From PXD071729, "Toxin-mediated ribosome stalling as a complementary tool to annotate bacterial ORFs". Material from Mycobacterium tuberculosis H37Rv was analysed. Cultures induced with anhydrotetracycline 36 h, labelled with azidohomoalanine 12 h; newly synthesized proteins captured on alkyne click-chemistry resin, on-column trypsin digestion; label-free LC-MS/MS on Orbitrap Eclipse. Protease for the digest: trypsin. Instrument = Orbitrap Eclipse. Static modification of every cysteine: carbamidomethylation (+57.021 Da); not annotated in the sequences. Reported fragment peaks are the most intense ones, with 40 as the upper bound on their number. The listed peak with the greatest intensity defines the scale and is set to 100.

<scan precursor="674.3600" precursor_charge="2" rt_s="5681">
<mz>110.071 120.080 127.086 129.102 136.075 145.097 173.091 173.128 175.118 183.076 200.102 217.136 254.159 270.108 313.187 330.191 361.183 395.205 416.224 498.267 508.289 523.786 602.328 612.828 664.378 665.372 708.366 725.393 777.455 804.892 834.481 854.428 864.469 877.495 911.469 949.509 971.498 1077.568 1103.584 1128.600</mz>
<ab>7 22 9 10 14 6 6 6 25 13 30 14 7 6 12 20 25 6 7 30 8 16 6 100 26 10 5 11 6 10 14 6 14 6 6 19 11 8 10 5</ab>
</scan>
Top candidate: MLGPN[Deamidated]GIGVLYGR
ID confidence: near certain, 99%
Runners-up: none found
Modified residues: deamidation on N5
Chemical formula: C60H98N16O17S
Calculated monoisotopic mass: 1346.7017 Da
Matched intensity: 29%
Neutral mass: 1346.705 Da
Order not shown by the fragments: M1-L2, G8-V9, Y11-G12
Peak labels: 664.378 -> y6, 175.118 -> y1, 949.509 -> y9, 523.786 -> y10++, 834.481 -> y8, 136.075 -> Imm-Y, 217.136 -> a2, 1103.584 -> y11, 508.289 -> y4, 270.108 -> int. GPN[Deamidated], 777.455 -> y7, 395.205 -> y3